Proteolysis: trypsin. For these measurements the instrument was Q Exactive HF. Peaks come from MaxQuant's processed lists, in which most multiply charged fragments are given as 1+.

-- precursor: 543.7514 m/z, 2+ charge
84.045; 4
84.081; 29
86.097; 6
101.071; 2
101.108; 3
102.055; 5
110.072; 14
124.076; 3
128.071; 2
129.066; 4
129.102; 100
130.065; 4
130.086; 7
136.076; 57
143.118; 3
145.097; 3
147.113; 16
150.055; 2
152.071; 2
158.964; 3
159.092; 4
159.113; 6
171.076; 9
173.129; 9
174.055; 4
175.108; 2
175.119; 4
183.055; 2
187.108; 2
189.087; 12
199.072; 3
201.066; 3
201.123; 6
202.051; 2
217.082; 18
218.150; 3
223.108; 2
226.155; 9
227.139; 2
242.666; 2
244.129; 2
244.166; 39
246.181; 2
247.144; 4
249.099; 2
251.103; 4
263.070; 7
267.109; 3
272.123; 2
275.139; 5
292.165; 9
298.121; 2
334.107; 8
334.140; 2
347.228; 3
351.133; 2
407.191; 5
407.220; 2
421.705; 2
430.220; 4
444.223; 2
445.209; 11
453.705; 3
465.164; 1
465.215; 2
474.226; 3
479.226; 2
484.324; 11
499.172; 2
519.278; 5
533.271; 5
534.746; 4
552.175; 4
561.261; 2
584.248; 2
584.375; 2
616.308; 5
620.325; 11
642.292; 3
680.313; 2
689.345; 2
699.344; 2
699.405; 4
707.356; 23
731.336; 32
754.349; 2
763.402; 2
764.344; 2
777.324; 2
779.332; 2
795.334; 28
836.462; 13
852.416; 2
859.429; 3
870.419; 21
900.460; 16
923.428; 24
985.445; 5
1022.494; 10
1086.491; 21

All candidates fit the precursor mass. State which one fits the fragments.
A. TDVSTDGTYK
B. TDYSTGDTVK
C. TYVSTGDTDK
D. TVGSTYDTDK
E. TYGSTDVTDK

B, peptide TDYSTGDTVK. Tally of matched b and y ions: 5 for A, 9 for B, 2 for C, 3 for D and 2 for E.

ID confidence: 99%
Matched peaks: immonium K-NH3 at 84.081; immonium K at 101.108; y1-H2O at 129.102; y1-NH3 at 130.086; immonium Y at 136.076; y1 at 147.113; a2 at 189.087; b2-H2O at 199.072; b2 at 217.082; y2 at 246.181; y3 at 347.228; y5 at 519.278; prec-H2O++ at 534.746; y6 at 620.325; y7-H2O at 689.345; y7 at 707.356; y8-H2O at 852.416; y8 at 870.419; y9 at 985.445; prec at 1086.491